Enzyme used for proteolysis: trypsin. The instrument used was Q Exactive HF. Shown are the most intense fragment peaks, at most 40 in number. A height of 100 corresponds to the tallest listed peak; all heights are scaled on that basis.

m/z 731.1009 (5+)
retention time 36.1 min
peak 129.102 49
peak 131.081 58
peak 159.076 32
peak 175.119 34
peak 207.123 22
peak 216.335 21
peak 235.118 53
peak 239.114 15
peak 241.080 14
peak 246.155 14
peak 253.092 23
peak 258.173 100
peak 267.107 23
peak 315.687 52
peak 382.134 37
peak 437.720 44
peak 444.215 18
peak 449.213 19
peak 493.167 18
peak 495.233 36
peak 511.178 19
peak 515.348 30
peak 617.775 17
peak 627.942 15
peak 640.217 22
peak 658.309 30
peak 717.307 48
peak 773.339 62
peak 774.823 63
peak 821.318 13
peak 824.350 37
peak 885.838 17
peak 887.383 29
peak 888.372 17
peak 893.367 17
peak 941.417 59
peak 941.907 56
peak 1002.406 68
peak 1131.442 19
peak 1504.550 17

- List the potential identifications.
  SAERVDDNDEEEDHEPHVDAEEDDEDDLRAR [almost certain]

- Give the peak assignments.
  175.12 [y1], 246.16 [y2], 515.35 [y4], 258.17 [y4^2+], 315.69 [y5^2+], 437.72 [y7^2+], 495.23 [y8^2+], 717.31 [y12^2+], 774.82 [y13^2+], 824.35 [y14^2+], 941.42 [y16^2+], 627.94 [y16^3+], 159.08 [b2], 444.22 [b4], 658.31 [b6], 773.34 [b7], 887.38 [b8], 1002.41 [b9], 1131.44 [b10], 1504.55 [b13], 821.32 [b14^2+], 885.84 [b15^2+], 131.08 [a2], 207.12 [internal PH-CO], 235.12 [internal PH], 239.11 [internal HE-CO], 253.09 [internal DH], 267.11 [internal HE], 382.13 [internal EDH], 449.21 [internal PHVD], 511.18 [internal EEDH]

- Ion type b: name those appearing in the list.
  b2, b4, b6, b7, b8, b9, b10, b13, b14 and b15.

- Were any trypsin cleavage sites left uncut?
  2, after R4 and R29.

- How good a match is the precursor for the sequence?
  Referenced to the computed m/z of 731.1023, the error is -1.9 ppm.

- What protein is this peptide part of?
  SCD domain-containing protein (ALT_3495, A0AAN4PGP0, Aspergillus lentulus), residues 1145 to 1175 (shared; other genes: 2).